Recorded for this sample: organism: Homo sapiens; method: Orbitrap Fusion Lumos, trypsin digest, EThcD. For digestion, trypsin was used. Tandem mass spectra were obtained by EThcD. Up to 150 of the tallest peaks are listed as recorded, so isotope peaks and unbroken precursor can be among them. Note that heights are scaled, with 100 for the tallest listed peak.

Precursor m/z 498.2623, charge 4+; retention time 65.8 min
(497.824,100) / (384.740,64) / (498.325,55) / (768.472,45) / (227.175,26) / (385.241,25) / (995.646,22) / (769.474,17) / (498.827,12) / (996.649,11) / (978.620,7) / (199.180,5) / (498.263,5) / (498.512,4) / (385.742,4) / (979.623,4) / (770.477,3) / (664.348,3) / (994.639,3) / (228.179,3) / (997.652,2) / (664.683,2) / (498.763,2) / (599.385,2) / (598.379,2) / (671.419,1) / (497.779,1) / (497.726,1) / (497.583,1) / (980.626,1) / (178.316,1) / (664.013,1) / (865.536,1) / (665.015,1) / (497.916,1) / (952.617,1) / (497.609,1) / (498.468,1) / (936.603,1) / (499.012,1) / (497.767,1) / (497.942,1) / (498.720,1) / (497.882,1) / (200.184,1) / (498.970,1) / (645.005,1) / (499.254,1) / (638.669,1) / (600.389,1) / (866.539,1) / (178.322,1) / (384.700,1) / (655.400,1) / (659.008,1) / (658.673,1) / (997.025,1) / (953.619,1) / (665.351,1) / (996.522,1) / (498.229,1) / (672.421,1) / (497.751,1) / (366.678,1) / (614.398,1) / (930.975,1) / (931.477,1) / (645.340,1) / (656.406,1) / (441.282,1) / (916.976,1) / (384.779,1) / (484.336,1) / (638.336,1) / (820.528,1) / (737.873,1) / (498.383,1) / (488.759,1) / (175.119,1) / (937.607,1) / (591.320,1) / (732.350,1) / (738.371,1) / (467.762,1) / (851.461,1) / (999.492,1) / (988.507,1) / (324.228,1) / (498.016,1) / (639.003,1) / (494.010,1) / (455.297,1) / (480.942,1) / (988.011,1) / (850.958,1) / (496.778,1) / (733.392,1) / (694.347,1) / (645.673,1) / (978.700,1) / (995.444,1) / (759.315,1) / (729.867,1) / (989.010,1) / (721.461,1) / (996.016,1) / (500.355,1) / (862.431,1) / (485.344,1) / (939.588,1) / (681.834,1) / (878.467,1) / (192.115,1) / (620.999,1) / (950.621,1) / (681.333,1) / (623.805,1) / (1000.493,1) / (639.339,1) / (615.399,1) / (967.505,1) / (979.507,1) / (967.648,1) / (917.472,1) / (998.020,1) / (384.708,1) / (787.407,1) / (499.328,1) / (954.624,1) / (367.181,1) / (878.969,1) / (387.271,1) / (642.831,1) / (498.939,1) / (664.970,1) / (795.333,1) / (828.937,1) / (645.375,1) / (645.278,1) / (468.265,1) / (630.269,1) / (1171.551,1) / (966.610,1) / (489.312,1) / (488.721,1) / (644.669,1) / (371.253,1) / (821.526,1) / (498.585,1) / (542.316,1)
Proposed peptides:
- MSVVVAEEHQPHLLIC[Carbamidomethyl]K (prob. 60%)
What each peak is: [(494.010, "precursor-NH3++++"), (498.263, "precursor++++"), (591.320, "y15+++"), (620.999, "c16+++"), (664.013, "precursor+++"), (681.333, "c12++"), (681.834, "c12++ M+1"), (694.347, "z11++"), (729.867, "z12++"), (733.392, "c7"), (737.873, "y12++"), (738.371, "y12++ M+1"), (787.407, "y13++"), (828.937, "z14++"), (850.958, "c15++"), (851.461, "c15++ M+1"), (862.431, "c8"), (878.467, "z15++"), (878.969, "z15++ M+1"), (930.975, "c16++"), (931.477, "c16++ M+1"), (999.492, "c9"), (1000.493, "c9 M+1")]